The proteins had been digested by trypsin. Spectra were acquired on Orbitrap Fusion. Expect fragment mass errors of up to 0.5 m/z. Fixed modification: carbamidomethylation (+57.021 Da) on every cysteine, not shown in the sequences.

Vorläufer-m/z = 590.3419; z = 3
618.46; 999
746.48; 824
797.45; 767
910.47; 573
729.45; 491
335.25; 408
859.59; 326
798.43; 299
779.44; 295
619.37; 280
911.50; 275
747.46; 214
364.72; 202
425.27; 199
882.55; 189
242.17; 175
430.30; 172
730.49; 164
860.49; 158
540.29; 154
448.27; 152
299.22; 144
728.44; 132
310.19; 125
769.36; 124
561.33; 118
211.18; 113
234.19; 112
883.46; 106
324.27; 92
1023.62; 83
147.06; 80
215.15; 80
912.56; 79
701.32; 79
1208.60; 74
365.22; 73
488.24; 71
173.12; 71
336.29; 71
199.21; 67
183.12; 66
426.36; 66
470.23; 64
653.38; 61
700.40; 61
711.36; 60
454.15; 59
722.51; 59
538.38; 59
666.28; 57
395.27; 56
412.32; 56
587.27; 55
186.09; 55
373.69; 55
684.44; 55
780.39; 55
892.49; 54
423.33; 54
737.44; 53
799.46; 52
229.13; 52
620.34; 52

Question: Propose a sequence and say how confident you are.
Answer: LPIVDDSGIIQGLITSK
ID confidence: 0.99

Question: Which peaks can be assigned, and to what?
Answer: y1 (147.06); a2 (183.12); b2 (211.18); y2 (234.19); y6(2+) (310.19); b3 (324.27); y3 (335.25); b4 (423.33); y8(2+) or y4-H2O (430.30); y4 (448.27); b5 (538.38); y5 (561.33); y6 (618.46); y6+i (619.37); b6 (653.38); b7-H2O (722.51); y7-H2O (728.44); y7-NH3 (729.45); y7-NH3+i (730.49); y7 (746.48); y7+i (747.46); b8-H2O (779.44); b8-H2O+i (780.39); b8 (797.45); b8+i (798.43); y8 (859.59); y8+i (860.49); a9 (882.55); b9-H2O (892.49); b9 (910.47); b9+i (911.50); b10 (1023.62); b12 (1208.60)

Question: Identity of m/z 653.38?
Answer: The signal at m/z 653.38 is annotated b6: the first 6 residues (LPIVDD), charge 1+.

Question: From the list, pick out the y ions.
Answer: y1, y2, y3, y4, y5, y6, y7 and y8.

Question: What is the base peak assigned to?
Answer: m/z 618.46 is due to y6, that is, the last 6 residues (GLITSK), charge 1+.

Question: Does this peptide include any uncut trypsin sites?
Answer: None present.